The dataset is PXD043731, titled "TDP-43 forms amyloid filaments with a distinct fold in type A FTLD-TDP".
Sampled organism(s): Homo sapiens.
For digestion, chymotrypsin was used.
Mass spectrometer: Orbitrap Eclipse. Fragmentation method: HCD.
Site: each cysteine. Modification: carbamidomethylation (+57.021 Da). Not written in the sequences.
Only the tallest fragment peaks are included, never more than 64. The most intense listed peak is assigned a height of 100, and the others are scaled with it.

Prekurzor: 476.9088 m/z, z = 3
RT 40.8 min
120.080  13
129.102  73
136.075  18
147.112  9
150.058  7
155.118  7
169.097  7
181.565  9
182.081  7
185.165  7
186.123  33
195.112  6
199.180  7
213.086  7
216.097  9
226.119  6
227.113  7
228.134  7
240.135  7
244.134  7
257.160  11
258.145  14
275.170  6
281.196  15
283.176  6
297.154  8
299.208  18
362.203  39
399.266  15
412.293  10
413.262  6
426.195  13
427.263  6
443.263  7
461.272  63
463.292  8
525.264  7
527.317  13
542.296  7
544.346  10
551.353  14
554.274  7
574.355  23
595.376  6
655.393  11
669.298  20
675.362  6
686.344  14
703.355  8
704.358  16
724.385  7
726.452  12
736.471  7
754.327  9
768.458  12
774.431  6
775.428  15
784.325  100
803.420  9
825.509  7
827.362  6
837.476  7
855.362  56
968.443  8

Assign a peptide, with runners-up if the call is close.
SRFYDDAIVSQK (prob. 99%)

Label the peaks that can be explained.
b6 784.33, y1-H2O 129.10, y4 461.27, b7 855.36, y3 362.20, y5 574.36, b5 669.30, imm(Y) 136.08, y2-NH3 258.15, imm(F) 120.08, y2-H2O 257.16, int SQ 216.10, y1 147.11, b8 968.44, y4-H2O 443.26, b4 554.27, b2-NH3 227.11, y2 275.17, a7 827.36

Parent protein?
U5 small nuclear ribonucleoprotein 200 kDa helicase (SNRNP200, O75643), residues 273 to 284.

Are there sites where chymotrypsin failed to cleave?
n = 2; after F3 and Y4.

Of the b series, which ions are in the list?
b4, b5, b6, b7 and b8.